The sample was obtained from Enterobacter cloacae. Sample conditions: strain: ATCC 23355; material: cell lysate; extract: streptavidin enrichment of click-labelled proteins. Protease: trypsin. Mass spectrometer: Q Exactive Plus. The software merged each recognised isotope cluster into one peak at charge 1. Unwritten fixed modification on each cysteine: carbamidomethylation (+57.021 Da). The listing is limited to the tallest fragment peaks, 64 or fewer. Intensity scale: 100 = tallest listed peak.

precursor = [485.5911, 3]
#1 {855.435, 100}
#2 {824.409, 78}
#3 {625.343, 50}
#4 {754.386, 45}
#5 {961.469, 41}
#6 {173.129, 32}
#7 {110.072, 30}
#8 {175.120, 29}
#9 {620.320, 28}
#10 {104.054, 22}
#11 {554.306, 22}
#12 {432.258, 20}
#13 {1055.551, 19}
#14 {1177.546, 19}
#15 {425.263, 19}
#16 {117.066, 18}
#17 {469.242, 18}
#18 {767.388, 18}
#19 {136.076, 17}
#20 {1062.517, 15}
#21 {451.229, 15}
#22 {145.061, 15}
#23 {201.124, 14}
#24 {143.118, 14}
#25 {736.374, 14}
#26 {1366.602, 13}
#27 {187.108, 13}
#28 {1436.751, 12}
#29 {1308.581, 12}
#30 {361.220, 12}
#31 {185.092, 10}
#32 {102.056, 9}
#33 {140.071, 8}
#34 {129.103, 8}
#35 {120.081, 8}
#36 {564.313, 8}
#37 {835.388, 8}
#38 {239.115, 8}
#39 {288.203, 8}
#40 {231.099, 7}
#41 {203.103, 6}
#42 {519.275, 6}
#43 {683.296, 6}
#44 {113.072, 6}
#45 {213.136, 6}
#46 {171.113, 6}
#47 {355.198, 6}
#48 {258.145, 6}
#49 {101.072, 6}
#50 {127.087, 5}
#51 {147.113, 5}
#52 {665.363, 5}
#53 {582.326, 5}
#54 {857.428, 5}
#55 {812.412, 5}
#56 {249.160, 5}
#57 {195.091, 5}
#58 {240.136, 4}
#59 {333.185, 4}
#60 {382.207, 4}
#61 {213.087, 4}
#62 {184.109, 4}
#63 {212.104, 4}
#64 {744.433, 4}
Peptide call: QTGLSITEAEHIR
Est. probability: 0.99
Chemical formula: C61H103N19O22
Observed mass: 1453.751 Da
Order not fixed by the main ion series: Q1-L4, S5-I6
Fragment ions:
#1 {855.435, 100} = y7
#2 {824.409, 78} = unassigned
#3 {625.343, 50} = y5
#4 {754.386, 45} = y6
#5 {961.469, 41} = unassigned
#6 {173.129, 32} = int. LS-CO
#7 {110.072, 30} = immonium H
#8 {175.120, 29} = y1
#9 {620.320, 28} = unassigned
#10 {104.054, 22} = unassigned
#11 {554.306, 22} = y4
#12 {432.258, 20} = unassigned
#13 {1055.551, 19} = y9
#14 {1177.546, 19} = unassigned
#15 {425.263, 19} = y3
#16 {117.066, 18} = unassigned
#17 {469.242, 18} = b5-H2O
#18 {767.388, 18} = unassigned
#19 {136.076, 17} = unassigned
#20 {1062.517, 15} = unassigned
#21 {451.229, 15} = int. AEHI
#22 {145.061, 15} = unassigned
#23 {201.124, 14} = int. LS
#24 {143.118, 14} = int. GL-CO
#25 {736.374, 14} = y6-H2O
#26 {1366.602, 13} = unassigned
#27 {187.108, 13} = unassigned
#28 {1436.751, 12} = unassigned
#29 {1308.581, 12} = unassigned
#30 {361.220, 12} = unassigned
#31 {185.092, 10} = unassigned
#32 {102.056, 9} = immonium E
#33 {140.071, 8} = unassigned
#34 {129.103, 8} = unassigned
#35 {120.081, 8} = unassigned
#36 {564.313, 8} = unassigned
#37 {835.388, 8} = unassigned
#38 {239.115, 8} = unassigned
#39 {288.203, 8} = y2
#40 {231.099, 7} = int. TE
#41 {203.103, 6} = int. TE-CO
#42 {519.275, 6} = y9-H2O++
#43 {683.296, 6} = unassigned
#44 {113.072, 6} = unassigned
#45 {213.136, 6} = y3++
#46 {171.113, 6} = int. GL
#47 {355.198, 6} = unassigned
#48 {258.145, 6} = int. GLS
#49 {101.072, 6} = a1
#50 {127.087, 5} = unassigned
#51 {147.113, 5} = unassigned
#52 {665.363, 5} = unassigned
#53 {582.326, 5} = b6-H2O
#54 {857.428, 5} = unassigned
#55 {812.412, 5} = b8-H2O
#56 {249.160, 5} = unassigned
#57 {195.091, 5} = unassigned
#58 {240.136, 4} = int. GLS-H2O
#59 {333.185, 4} = unassigned
#60 {382.207, 4} = b4-H2O
#61 {213.087, 4} = b2-NH3
#62 {184.109, 4} = unassigned
#63 {212.104, 4} = b2-H2O
#64 {744.433, 4} = unassigned